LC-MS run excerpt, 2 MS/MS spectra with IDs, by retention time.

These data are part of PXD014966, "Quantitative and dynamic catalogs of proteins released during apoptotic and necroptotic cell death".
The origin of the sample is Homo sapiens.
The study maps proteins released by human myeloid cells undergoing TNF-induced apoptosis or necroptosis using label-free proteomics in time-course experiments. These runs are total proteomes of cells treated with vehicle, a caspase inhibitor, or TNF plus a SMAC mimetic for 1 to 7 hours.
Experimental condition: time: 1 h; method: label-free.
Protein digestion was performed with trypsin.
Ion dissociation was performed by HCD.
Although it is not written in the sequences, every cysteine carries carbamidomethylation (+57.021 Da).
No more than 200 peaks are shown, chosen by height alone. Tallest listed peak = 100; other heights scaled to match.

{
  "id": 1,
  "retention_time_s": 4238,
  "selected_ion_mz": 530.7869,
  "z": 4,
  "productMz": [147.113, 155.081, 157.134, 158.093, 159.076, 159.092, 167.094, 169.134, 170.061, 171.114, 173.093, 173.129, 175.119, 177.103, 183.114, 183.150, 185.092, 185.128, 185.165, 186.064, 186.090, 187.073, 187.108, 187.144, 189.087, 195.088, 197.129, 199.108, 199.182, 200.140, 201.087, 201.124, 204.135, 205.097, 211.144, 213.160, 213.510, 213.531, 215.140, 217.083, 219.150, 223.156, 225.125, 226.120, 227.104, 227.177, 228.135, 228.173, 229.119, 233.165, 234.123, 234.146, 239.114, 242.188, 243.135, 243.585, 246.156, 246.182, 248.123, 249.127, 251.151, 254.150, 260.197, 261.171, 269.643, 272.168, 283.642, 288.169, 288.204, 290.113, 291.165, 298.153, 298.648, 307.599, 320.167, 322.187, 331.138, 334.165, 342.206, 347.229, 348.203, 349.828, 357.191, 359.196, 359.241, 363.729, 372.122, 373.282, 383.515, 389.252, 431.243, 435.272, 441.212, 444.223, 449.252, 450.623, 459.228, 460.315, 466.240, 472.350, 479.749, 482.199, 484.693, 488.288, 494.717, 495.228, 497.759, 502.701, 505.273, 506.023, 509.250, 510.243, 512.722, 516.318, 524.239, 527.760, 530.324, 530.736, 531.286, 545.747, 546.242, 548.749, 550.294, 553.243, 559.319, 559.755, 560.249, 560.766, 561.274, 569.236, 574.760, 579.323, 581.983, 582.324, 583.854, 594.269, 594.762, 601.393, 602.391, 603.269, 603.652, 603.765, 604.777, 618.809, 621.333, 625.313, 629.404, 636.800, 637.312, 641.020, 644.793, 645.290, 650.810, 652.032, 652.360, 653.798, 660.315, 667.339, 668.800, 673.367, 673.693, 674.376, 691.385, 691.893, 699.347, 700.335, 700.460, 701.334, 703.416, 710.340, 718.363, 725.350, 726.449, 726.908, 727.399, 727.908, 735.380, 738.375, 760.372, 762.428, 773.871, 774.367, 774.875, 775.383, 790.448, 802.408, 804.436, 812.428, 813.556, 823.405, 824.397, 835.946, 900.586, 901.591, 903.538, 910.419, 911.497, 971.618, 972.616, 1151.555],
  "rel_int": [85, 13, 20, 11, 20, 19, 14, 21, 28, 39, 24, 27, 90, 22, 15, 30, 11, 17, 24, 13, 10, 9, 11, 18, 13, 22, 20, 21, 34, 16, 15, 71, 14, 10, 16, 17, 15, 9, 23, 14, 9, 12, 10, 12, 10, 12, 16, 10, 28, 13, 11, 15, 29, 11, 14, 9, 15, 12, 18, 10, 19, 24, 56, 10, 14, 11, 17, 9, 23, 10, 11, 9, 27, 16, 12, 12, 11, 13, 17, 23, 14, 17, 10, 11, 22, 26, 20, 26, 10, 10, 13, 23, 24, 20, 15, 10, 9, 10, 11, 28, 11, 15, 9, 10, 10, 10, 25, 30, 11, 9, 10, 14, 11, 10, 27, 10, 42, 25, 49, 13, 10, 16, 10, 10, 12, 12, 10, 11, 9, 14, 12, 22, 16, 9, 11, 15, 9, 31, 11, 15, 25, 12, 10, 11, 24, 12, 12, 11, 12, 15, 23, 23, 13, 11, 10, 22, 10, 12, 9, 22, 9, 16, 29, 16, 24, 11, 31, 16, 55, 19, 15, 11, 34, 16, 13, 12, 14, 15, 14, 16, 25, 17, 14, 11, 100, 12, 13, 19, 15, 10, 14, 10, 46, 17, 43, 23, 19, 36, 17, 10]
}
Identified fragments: 147.113 = y1 +K, 260.197 = y2 +L, 373.282 = y3 +L, 187.144 = y3(2+), 472.350 = y4 +V, 601.393 = y5 +E, 700.460 = y6 +V, 813.556 = y7 +I, 900.586 = y8 +S, 971.618 = y9 +A, 691.385 = y13(2+), 726.908 = y14(2+) +A, 762.428 = y15(2+) +A, 835.946 = y16(2+) +M(ox), 641.020 = y18(3+) +LH, 673.367 = y19(3+) +P, 505.273 = y19(4+), 199.108 = b2 +TP, 449.252 = b4 +LH, 298.648 = b5(2+) +M(ox), 334.165 = b6(2+) +A, 574.760 = b11(2+), 383.515 = b11(3+), 653.798 = b13(2+) +AS, 710.340 = b14(2+) +I, 824.397 = b16(2+) +VE, 242.188 = y2-H2O, 431.243 = b4-H2O, 644.793 = b13-H2O(2+), 701.334 = b14-H2O(2+), 171.114 = a2, 342.206 = int. IVE, 348.203 = int. PLH, 637.312 = int. PLHM(ox)AA, 602.391 = y5 13C, 645.290 = b13-H2O(2+) 13C, 691.893 = y13(2+) 13C, 901.591 = y8 13C, 972.616 = y9 13C
Sequence: TPLHM(ox)AASEGHASIVEVLLK picked at isotope +1
Estimated probability: 0.99
Cleavages seen: 15 of 19 | Protein's organism: Homo sapiens | Order not shown by the fragments: L3-H4, S8-H11

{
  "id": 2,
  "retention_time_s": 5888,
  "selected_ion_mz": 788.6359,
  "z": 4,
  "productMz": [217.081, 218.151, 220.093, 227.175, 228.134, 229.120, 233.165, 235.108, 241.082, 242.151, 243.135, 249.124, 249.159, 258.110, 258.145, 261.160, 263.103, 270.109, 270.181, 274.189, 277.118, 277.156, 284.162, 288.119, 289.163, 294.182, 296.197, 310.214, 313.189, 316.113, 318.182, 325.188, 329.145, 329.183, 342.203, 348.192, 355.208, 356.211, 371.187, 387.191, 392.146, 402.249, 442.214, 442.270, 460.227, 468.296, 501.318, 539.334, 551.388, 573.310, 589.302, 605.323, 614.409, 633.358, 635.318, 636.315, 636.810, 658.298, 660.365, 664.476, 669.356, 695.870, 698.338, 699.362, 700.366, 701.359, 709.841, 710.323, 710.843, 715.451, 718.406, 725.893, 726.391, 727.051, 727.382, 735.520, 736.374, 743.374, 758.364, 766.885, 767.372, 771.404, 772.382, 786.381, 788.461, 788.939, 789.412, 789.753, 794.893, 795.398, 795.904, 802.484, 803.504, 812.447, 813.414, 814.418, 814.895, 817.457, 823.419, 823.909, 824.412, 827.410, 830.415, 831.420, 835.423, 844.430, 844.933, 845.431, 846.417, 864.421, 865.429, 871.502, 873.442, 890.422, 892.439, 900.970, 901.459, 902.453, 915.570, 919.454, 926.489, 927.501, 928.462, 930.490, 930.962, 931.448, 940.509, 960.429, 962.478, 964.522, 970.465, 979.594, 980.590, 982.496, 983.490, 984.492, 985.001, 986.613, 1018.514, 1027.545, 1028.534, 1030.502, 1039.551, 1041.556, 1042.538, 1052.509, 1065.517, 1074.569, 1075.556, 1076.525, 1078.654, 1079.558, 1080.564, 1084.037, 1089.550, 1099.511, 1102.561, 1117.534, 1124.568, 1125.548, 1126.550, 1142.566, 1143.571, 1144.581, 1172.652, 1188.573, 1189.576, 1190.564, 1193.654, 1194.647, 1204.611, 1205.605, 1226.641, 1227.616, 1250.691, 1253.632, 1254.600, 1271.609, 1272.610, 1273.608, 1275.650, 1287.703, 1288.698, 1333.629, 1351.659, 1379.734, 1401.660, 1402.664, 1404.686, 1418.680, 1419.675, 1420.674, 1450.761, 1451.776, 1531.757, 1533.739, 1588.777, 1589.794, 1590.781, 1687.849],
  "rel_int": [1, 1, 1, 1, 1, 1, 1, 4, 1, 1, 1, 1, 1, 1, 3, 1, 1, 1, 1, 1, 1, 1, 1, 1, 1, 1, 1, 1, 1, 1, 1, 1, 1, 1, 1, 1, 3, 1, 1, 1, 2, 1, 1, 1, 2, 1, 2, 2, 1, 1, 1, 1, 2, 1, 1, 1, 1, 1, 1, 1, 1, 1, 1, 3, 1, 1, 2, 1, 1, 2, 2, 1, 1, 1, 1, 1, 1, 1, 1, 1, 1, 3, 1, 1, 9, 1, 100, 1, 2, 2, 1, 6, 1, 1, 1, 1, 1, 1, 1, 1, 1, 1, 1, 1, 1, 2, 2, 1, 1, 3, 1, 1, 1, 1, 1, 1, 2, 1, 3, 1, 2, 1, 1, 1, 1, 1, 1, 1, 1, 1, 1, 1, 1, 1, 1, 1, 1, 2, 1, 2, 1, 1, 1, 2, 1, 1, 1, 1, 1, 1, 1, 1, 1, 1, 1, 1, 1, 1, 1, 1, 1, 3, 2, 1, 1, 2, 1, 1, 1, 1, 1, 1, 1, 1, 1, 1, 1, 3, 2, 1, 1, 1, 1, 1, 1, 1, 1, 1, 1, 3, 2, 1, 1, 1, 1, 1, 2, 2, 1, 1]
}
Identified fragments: 218.151 = y2 +AK, 355.208 = y3 +H, 468.296 = y4 +I, 539.334 = y5 +A, 699.362 = y6 +C, 812.447 = y7 +L, 926.489 = y8 +N, 1027.545 = y9 +T, 1142.566 = y10 +D, 1271.609 = y11 +E, 1418.680 = y12 +F, 709.841 = y12(2+), 1531.757 = y13 +L, 1588.777 = y14 +G, 794.893 = y14(2+), 1687.849 = y15 +V, 844.430 = y15(2+), 900.970 = y16(2+) +L, 982.496 = y17(2+) +Y, 766.885 = y28(4+), 258.145 = b3 +SAV, 460.227 = b5 +MA, 573.310 = b6 +L, 701.359 = b7 +Q, 830.415 = b8 +E, 901.459 = b9 +A, 1117.534 = b11 +SE, 1188.573 = b12 +A, 1124.568 = y10-H2O, 1125.548 = y10-NH3, 1254.600 = y11-NH3, 1401.660 = y12-NH3, 786.381 = y14-NH3(2+), 835.423 = y15-H2O(2+), 442.214 = b5-H2O, 970.465 = b10-H2O, 1099.511 = b11-H2O, 1333.629 = b13-H2O, 270.109 = int. EAS-H2O, 270.181 = int. LVG, 288.119 = int. EAS, 313.189 = int. ALQ, 318.182 = int. GLF, 329.145 = int. QEA, 329.183 = int. TNL, 348.192 = int. AYL, 392.146 = int. FED, 356.211 = y3 13C, 700.366 = y6 13C, 795.398 = y14(2+) 13C, 795.904 = y14(2+) 13C2, 831.420 = b8 13C, 844.933 = y15(2+) 13C, 845.431 = y15(2+) 13C2, 1126.550 = y10-NH3 13C, 1143.571 = y10 13C, 1144.581 = y10 13C2, 1189.576 = b12 13C, 1272.610 = y11 13C, 1273.608 = y11 13C2, 1402.664 = y12-NH3 13C, 1419.675 = y12 13C, 1420.674 = y12 13C2
Sequence: SAVMALQEASEAYLVGLFEDTNLCAIHAK
Estimated probability: 0.90
Precursor error: -7.0 ppm | Cleavages seen: 24 of 28 | Protein's organism: Homo sapiens | Peptide ends: one end was not made by the enzyme | Order not shown by the fragments: A2-V3, M4-A5, S10-E11, A28-K29